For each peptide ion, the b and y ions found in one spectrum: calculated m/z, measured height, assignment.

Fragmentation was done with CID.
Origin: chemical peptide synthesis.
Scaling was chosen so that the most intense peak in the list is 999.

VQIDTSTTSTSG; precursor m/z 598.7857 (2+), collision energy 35
> (228.134, 203) <b2>
> (264.119, 74) <y3>
> (341.218, 337) <b3>
> (351.151, 323) <y4>
> (452.199, 659) <y5>
> (456.245, 245) <b4>
> (553.246, 839) <y6>
> (557.293, 999) <b5>
> (640.278, 940) <y7>
> (644.325, 331) <b6>
> (741.326, 253) <y8>
> (745.373, 441) <b7>
> (846.420, 457) <b8>
> (856.353, 521) <y9>
> (933.452, 266) <b9>
> (969.437, 139) <y10>
> (1034.500, 346) <b10>

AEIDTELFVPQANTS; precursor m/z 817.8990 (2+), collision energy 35
> (314.171, 6) <b3>
> (321.140, 2) <y3>
> (392.178, 7) <y4>
> (429.198, 16) <b4>
> (520.236, 10) <y5>
> (530.246, 19) <b5>
> (617.289, 999) <y6>
> (659.288, 110) <b6>
> (716.357, 418) <y7>
> (772.372, 119) <b7>
> (863.426, 79) <y8>
> (919.441, 360) <b8>
> (976.510, 107) <y9>
> (1018.509, 915) <b9>
> (1105.552, 11) <y10>
> (1115.562, 10) <b10>
> (1206.600, 8) <y11>
> (1243.620, 12) <b11>
> (1314.658, 8) <b12>
> (1321.627, 8) <y12>
> (1428.701, 5) <b13>
> (1434.711, 1) <y13>

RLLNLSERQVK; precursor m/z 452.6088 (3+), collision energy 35
> (147.113, 61) <y1>
> (192.142, 1) <b3++>
> (246.181, 22) <y2>
> (249.163, 6) <b4++>
> (265.674, 111) <y4++>
> (270.192, 28) <b2>
> (305.705, 10) <b5++>
> (330.195, 13) <y5++>
> (349.221, 23) <b6++>
> (373.711, 61) <y6++>
> (383.277, 52) <b3>
> (430.253, 45) <y7++>
> (487.275, 13) <y8++>
> (491.793, 152) <b8++>
> (497.319, 348) <b4>
> (530.341, 32) <y4>
> (543.817, 14) <y9++>
> (555.823, 406) <b9++>
> (600.359, 50) <y10++>
> (605.357, 999) <b10++>
> (610.404, 103) <b5>
> (659.383, 68) <y5>
> (697.436, 16) <b6>
> (746.416, 100) <y6>
> (826.478, 42) <b7>
> (859.500, 5) <y7>
> (973.543, 5) <y8>
> (982.579, 1) <b8>
> (1086.627, 1) <y9>

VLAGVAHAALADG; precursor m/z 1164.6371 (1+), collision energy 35
> (341.218, 1) <b4>
> (375.187, 1) <y4>
> (440.287, 8) <b5>
> (446.225, 2) <y5>
> (511.324, 16) <b6>
> (517.262, 5) <y6>
> (648.383, 224) <b7>
> (654.321, 115) <y7>
> (719.420, 471) <b8>
> (725.358, 69) <y8>
> (790.457, 539) <b9>
> (824.426, 20) <y9>
> (881.448, 48) <y10>
> (903.541, 841) <b10>
> (952.485, 74) <y11>
> (974.578, 818) <b11>
> (1065.569, 13) <y12>
> (1089.605, 999) <b12>